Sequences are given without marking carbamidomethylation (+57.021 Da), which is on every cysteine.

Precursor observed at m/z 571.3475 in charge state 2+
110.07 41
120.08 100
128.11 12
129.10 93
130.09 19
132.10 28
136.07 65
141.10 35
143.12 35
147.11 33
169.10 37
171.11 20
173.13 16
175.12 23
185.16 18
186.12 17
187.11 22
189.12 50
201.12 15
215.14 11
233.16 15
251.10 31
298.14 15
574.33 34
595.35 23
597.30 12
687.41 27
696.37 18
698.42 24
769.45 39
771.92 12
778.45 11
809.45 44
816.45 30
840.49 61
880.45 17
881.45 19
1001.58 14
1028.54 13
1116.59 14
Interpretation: KLVAASQAALGL
Estimated confidence: 0.90
Alternatives: none
Calculated mass: 1140.6867 Da; Matched intensity: 19%; Backbone bonds with an ion: 5 of 11; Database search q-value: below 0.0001; Protein's organism: Homo sapiens
Labelled peaks:
110.07 41 ?
120.08 100 ?
128.11 12 ?
129.10 93 ?
130.09 19 ?
132.10 28 y1
136.07 65 ?
141.10 35 ?
143.12 35 ?
147.11 33 ?
169.10 37 ?
171.11 20 y2-H2O
173.13 16 ?
175.12 23 ?
185.16 18 ?
186.12 17 ?
187.11 22 ?
189.12 50 y2
201.12 15 ?
215.14 11 ?
233.16 15 ?
251.10 31 ?
298.14 15 ?
574.33 34 ?
595.35 23 ?
597.30 12 ?
687.41 27 ?
696.37 18 ?
698.42 24 b7
769.45 39 b8
771.92 12 ?
778.45 11 ?
809.45 44 ?
816.45 30 ?
840.49 61 b9
880.45 17 ?
881.45 19 ?
1001.58 14 ?
1028.54 13 ?
1116.59 14 ?

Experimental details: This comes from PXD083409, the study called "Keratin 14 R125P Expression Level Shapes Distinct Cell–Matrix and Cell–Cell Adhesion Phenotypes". Sampled organism(s): Homo sapiens. Recorded for this sample: material: integrin adhesion complexes from keratinocytes; time: 72 h culture; extract: DTBP-crosslinked integrin adhesion complex isolation, in-gel trypsin digestion. Protease used: trypsin. MS used: Q Exactive HF.